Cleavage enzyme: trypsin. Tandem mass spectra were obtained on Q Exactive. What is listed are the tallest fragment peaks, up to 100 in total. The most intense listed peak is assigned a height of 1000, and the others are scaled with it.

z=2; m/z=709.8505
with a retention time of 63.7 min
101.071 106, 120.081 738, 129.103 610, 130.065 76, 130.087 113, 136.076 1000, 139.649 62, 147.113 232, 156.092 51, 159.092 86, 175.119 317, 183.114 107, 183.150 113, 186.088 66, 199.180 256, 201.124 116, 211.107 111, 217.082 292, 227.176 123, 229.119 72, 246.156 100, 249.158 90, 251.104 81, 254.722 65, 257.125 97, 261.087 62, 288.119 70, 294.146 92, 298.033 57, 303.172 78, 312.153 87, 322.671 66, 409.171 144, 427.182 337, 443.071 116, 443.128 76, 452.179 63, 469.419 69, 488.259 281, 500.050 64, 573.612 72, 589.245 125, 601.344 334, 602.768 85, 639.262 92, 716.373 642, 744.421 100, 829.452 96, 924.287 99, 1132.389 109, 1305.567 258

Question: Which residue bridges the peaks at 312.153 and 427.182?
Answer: The spacing comes out at 115.029. That corresponds to aspartate (D), residue mass 115.027.

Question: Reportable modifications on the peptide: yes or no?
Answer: Yes. On the peptide: cyclisation to pyroglutamate on the N-terminus.

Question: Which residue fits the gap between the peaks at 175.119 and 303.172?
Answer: Between the peaks lies a gap of 128.053, matching glutamine (Q), for which the residue mass is 128.059.

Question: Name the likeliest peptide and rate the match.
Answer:
* [-17.0265]-QVTDYIDIANQR, probability 99%

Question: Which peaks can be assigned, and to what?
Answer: {"immonium Q": 101.071, "immonium Y": 136.076, "y1": 175.119, "a2": 183.114, "internal-AN": 186.088, "internal-VT": 201.124, "b2": 211.107, "internal-TD": 217.082, "internal-ID": 229.119, "b3-H2O": 294.146, "y2": 303.172, "b3": 312.153, "b4-H2O": 409.171, "b4": 427.182, "y4": 488.259, "y5": 601.344, "y6": 716.373, "y7": 829.452}

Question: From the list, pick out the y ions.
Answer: y1, y2, y4, y5, y6 and y7.